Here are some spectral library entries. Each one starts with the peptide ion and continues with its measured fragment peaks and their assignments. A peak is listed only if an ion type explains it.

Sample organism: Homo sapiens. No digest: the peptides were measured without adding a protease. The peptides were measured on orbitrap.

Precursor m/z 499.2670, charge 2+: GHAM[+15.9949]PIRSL
70.064	21	imm. P
86.097	27	imm. L/I
110.072	18	imm. H
167.093	28	a(2)
195.088	100	b(2)
201.124	4	y(2)-H2O
248.116	4	b(3)-H2O
266.125	28	b(3)
375.233	3	y(3)
413.161	12	b(4)
585.375	42	y(5)
732.407	12	y(6)
739.446	64	y(7)-CH4SO
803.449	30	y(7)
Match confidence: 99%

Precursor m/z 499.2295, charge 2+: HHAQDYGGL
84.046	5	imm. Q-NH3
86.097	100	imm. L/I
87.056	5	internal GG-CO
101.071	4	imm. Q
110.072	29	imm. H
115.051	6	internal GG
132.102	100	y(1)
136.076	68	imm. Y
171.113	6	y(2)-H2O
189.124	57	y(2)
209.104	6	internal HA
221.092	3	internal YG
228.135	3	y(3)-H2O
246.145	13	y(3)
247.131	4	a(2)
275.125	55	b(2)
278.114	4	internal YGG
328.152	20	b(3)-H2O
337.163	5	internal HAQ
346.165	8	b(3)
409.210	2	y(4)
452.189	10	internal HAQD
474.222	12	b(4)
571.238	10	b(5)-H2O
589.248	65	b(5)
706.306	2	y(7)-NH3
724.318	20	a(6)
752.314	12	b(6)
781.339	5	a(7)
791.330	3	b(7)-H2O
809.332	22	b(7)
849.329	2	b(8)-NH3
866.360	16	b(8)
Match confidence: 99%

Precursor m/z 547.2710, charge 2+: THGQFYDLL
86.097	100	imm. L/I
88.040	3	imm. D
110.072	4	imm. H
120.081	13	imm. F
132.102	24	y(1)
136.076	32	imm. Y
186.088	1	internal GQ
195.088	2	internal HG
201.124	43	internal DL-CO
229.119	6	internal DL
239.115	12	b(2)
245.186	6	y(2)
279.098	5	internal YD
283.145	4	internal FY-CO
296.137	3	b(3)
311.140	3	internal FY
426.166	3	internal FYD
543.266	2	a(5)
553.255	1	b(5)-H2O
554.237	1	b(5)-NH3
571.264	19	b(5)
706.334	1	a(6)
734.324	6	b(6)
849.353	37	b(7)
962.441	3	b(8)
Match confidence: 99%